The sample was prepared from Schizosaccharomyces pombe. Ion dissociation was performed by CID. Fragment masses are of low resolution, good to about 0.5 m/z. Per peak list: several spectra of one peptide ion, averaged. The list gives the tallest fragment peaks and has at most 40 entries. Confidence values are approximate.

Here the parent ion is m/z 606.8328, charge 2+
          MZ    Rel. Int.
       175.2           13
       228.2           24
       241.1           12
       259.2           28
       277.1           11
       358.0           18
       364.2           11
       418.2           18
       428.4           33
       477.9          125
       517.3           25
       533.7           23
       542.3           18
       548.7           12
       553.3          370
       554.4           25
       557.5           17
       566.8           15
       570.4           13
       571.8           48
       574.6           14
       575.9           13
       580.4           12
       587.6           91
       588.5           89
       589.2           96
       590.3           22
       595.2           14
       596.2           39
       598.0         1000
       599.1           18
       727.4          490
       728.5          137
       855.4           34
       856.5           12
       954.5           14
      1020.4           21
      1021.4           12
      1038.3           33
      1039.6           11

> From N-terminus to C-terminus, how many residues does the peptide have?
10 amino acid residues.

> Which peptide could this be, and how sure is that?
EEVKPIVQDR [99%]

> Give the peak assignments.
598.0 → p-H2O++
727.4 → y6+
728.5 → y6+ isotope
477.9 → y8++
855.4 → y7+
1038.3 → b9+
428.4 → y7++
259.2 → b2+
517.3 → y4+
1020.4 → b9-H2O+
856.5 → y7+ isotope

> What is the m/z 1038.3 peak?
At m/z 1038.3 the ion is b9+, which denotes the first 9 residues (EEVKPIVQD), charge 1+.

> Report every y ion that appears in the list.
y4, y6, y7 and y8.

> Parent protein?
Probable pyruvate dehydrogenase protein X component, mitochondrial (SPCC1259.09c, O94709), residues 138 to 147.

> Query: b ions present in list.
b2 and b9.